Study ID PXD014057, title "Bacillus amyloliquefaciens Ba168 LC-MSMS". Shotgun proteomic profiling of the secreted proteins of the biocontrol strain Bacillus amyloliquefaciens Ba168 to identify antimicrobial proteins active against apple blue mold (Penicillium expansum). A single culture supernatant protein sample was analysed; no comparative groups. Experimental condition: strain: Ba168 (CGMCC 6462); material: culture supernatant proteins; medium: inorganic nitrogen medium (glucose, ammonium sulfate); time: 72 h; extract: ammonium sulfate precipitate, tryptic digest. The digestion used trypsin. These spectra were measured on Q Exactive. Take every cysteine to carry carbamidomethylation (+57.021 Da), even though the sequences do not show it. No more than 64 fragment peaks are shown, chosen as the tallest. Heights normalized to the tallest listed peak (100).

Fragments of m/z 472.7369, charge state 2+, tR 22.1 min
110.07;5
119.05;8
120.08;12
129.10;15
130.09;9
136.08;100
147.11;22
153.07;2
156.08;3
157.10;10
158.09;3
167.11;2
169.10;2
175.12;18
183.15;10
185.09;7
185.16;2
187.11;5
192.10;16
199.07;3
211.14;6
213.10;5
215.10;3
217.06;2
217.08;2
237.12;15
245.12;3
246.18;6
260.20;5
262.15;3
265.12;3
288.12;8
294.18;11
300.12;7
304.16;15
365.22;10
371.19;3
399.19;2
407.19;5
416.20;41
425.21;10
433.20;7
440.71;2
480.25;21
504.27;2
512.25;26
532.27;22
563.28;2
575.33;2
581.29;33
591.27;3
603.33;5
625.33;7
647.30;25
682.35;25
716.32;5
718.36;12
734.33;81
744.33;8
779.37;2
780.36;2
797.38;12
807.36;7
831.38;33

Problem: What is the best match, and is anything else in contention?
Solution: LPSDVEER (prob. 99%)

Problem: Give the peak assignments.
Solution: y1-NH3 at 158.09, y1 at 175.12, a2 at 183.15, b2 at 211.14, internal PSD at 300.12, y2 at 304.16, internal PSDV at 399.19, y7-H2O++ at 407.19, y7++ at 416.20, y3 at 433.20, y4 at 532.27, y5 at 647.30, y6-H2O at 716.32, y6 at 734.33, y7 at 831.38